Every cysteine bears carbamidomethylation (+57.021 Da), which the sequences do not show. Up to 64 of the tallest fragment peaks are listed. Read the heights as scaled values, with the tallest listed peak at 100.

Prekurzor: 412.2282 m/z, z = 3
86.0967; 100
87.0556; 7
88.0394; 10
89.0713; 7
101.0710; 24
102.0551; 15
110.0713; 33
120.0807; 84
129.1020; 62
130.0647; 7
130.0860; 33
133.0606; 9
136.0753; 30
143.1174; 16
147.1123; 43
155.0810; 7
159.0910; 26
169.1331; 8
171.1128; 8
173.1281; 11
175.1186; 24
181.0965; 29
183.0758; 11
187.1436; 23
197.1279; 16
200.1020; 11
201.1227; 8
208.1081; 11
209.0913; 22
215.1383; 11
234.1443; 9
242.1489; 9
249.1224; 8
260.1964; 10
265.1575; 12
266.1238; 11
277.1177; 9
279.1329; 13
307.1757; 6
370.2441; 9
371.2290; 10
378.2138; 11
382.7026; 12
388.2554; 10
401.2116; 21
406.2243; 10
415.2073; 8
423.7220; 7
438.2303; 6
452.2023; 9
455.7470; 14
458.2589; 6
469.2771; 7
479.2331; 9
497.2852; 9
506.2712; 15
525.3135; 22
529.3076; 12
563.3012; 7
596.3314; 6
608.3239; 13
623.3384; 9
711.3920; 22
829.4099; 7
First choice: QPVAQWHQLK
Match probability: 99%
Elemental formula: C57H87N17O14 | Calculated monoisotopic mass: 1233.6618 Da | Precursor mass error: +0.8 ppm | Bond coverage: 6 of 9 | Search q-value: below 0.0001 | Order not shown by the fragments: Q1-V3, A4-Q5
Peak identities:
86.0967; 100 (imm L/I)
87.0556; 7 (unassigned)
88.0394; 10 (unassigned)
89.0713; 7 (unassigned)
101.0710; 24 (a1)
102.0551; 15 (unassigned)
110.0713; 33 (imm H)
120.0807; 84 (unassigned)
129.1020; 62 (y1-18)
130.0647; 7 (unassigned)
130.0860; 33 (y1-17)
133.0606; 9 (unassigned)
136.0753; 30 (unassigned)
143.1174; 16 (int(VA-28))
147.1123; 43 (y1)
155.0810; 7 (unassigned)
159.0910; 26 (imm W)
169.1331; 8 (int(PV-28))
171.1128; 8 (int(VA))
173.1281; 11 (unassigned)
175.1186; 24 (unassigned)
181.0965; 29 (unassigned)
183.0758; 11 (unassigned)
187.1436; 23 (unassigned)
197.1279; 16 (int(PV))
200.1020; 11 (int(AQ))
201.1227; 8 (unassigned)
208.1081; 11 (b2-18)
209.0913; 22 (b2-17)
215.1383; 11 (unassigned)
234.1443; 9 (unassigned)
242.1489; 9 (int(QL))
249.1224; 8 (unassigned)
260.1964; 10 (y2)
265.1575; 12 (unassigned)
266.1238; 11 (int(HQ))
277.1177; 9 (unassigned)
279.1329; 13 (unassigned)
307.1757; 6 (b3-18)
370.2441; 9 (y3-18)
371.2290; 10 (y3-17)
378.2138; 11 (b4-18)
382.7026; 12 (unassigned)
388.2554; 10 (y3)
401.2116; 21 (unassigned)
406.2243; 10 (prec-18^3)
415.2073; 8 (b7-18^2)
423.7220; 7 (unassigned)
438.2303; 6 (unassigned)
452.2023; 9 (int(QWH))
455.7470; 14 (y7^2)
458.2589; 6 (unassigned)
469.2771; 7 (unassigned)
479.2331; 9 (b8-18^2)
497.2852; 9 (unassigned)
506.2712; 15 (b5-18)
525.3135; 22 (y4)
529.3076; 12 (unassigned)
563.3012; 7 (unassigned)
596.3314; 6 (unassigned)
608.3239; 13 (unassigned)
623.3384; 9 (unassigned)
711.3920; 22 (y5)
829.4099; 7 (b7-18)

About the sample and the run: The sample was obtained from Mus musculus. Conditions of this sample: material: whole brain; genotype: wild type (Grb2 fl/fl control). Proteolysis was carried out with trypsin. Mass spectrometer: Q Exactive Plus. Fragmentation method: HCD.